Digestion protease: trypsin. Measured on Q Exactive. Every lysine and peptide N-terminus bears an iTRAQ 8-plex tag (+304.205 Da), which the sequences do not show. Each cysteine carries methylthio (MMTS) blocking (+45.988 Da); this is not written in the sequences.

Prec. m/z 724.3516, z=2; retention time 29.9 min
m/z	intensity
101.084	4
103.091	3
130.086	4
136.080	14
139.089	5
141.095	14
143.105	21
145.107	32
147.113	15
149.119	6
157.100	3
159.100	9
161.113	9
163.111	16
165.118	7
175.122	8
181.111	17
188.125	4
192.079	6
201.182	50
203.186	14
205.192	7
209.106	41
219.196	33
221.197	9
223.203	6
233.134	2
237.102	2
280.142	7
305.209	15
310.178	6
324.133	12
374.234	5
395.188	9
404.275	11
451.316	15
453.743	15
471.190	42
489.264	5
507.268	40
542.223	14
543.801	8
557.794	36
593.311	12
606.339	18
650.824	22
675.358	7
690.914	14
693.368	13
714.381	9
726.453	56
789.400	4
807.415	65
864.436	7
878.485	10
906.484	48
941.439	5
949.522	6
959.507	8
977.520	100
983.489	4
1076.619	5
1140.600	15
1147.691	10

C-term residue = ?
E (glutamate).

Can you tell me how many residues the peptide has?
11 amino acid residues.

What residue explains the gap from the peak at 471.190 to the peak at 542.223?
The gap comes to 71.033. The residue that fits is alanine (A), residue mass 71.037.

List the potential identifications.
SDVSNVAHADE 99%

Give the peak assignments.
{"280.14": "internal AHA", "324.13": "internal HAD", "471.19": "y4", "489.26": "b2-18", "507.27": "b2", "542.22": "y5", "557.79": "b8^2", "593.31": "b9^2", "606.34": "b3", "650.82": "b10^2", "675.36": "b4-18", "693.37": "b4", "789.40": "b5-18", "807.42": "b5", "878.49": "a6", "906.48": "b6", "941.44": "y9", "949.52": "a7", "959.51": "b7-18", "977.52": "b7"}

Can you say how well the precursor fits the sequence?
The calculated value is m/z 724.3520, and the resulting error is -0.5 ppm.

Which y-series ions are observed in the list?
y4, y5 and y9.

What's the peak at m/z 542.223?
The peak at m/z 542.223 belongs to y5, i.e. the last 5 residues (AHADE), charge 1+.